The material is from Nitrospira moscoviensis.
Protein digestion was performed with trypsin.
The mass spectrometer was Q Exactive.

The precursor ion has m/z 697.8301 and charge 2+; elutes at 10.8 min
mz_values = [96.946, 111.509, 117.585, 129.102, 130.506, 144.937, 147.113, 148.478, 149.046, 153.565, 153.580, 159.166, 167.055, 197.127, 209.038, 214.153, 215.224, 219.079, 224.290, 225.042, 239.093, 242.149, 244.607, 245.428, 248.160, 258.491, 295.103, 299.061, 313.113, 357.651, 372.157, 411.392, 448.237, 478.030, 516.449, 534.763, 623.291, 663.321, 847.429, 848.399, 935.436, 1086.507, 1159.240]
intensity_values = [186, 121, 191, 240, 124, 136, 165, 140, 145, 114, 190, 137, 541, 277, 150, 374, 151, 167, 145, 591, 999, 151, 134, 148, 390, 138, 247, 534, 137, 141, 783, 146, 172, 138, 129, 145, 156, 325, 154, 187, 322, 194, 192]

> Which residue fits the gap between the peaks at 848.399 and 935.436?
Peak-to-peak difference 87.037; matches serine (S), residue mass 87.032.

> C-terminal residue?
K, lysine.

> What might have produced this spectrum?
QLM(+15.99)ASGQGGTAETK [0.99]

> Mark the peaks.
b3-NH3+ 372.157 | y2+ 248.160 | a2+ 214.153 | y7+ 663.321 | y10+ 935.436 | y1-H2O+ 129.102 | y9+ 848.399 | y4+ 448.237 | y1+ 147.113 | b2+ 242.149

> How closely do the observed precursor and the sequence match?
Error -3.7 ppm vs. calculated m/z 697.8326.

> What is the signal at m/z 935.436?
m/z 935.436 is y10+: the last 10 residues (SGQGGTAETK), charge 1+.

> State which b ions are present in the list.
b2.

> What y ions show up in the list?
y1, y2, y4, y7, y9 and y10.